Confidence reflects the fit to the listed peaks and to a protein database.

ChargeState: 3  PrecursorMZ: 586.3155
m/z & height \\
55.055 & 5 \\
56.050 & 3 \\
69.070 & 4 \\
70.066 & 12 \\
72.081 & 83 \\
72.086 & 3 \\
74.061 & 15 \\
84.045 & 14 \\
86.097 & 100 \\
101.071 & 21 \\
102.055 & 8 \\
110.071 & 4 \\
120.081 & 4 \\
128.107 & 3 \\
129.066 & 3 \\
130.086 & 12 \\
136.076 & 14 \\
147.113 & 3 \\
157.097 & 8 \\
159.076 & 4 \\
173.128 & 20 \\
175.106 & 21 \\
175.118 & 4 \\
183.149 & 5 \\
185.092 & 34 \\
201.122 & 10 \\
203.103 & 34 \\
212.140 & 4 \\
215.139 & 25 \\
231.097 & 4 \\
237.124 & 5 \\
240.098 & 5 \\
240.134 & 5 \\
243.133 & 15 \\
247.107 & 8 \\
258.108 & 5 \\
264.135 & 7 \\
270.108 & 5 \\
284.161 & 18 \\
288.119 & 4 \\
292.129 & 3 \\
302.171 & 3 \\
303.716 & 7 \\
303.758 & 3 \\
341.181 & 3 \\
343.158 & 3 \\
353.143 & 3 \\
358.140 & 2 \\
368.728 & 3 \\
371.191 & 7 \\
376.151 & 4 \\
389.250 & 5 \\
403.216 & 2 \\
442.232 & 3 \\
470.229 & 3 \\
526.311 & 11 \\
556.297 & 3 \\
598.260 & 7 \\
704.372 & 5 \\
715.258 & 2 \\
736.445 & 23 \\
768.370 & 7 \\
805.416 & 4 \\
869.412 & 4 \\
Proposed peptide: IEQYTEGTVPLHTLR 0.90
Modified residues: none | Elemental formula: C78H125N21O25 | Calculated mass: 1755.9155 Da | Mass error: +5.2 ppm | Explained intensity: 68% | Bonds covered: 6 of 14 | From protein: Small ribosomal subunit protein uS3 (rpsC, A0A3F3H220) | Position in protein: 173-187 | Protein's organism: Fructobacillus tropaeoli | Measured neutral mass: 1755.925 Da | Order taken from the database: I1-E2, Y4-V9, P10-L11, T13-L14
Interpreted peaks:
| m/z | ion |
|---|---|
| 70.066 | imm(P) |
| 72.081 | imm(V) |
| 74.061 | imm(T) |
| 84.045 | imm(E-H2O) |
| 86.097 | imm(L/I) |
| 101.071 | imm(Q) |
| 102.055 | imm(E) |
| 110.071 | imm(H) |
| 136.076 | imm(Y) |
| 159.076 | internal-GT |
| 173.128 | internal-TV-CO |
| 175.118 | y1 |
| 201.122 | internal-TV |
| 203.103 | internal-TE-CO |
| 215.139 | a2 |
| 231.097 | internal-TE |
| 240.098 | internal-EQ-H2O |
| 243.133 | b2 |
| 258.108 | internal-EQ |
| 264.135 | internal-QY-CO |
| 270.108 | internal-TEG-H2O |
| 288.119 | internal-TEG |
| 292.129 | internal-QY |
| 368.728 | y6++ |
| 371.191 | b3 |
| 389.250 | y3 |
| 526.311 | y4 |
| 736.445 | y6 |

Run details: Material from Fructobacillus tropaeoli was analysed. The study examines how the lactic acid bacterium Fructobacillus tropaeoli CRL 2034 makes selenoproteins. Cells were grown with 0 or 5 ppm selenium, and their cell-free extracts were separated by size-exclusion chromatography with selenium detection by ICP-MS. The main selenium peak was then digested and analysed by shotgun proteomics. Peptides were produced with trypsin as the protease. Note that the data were acquired on Q Exactive HF with HCD fragmentation.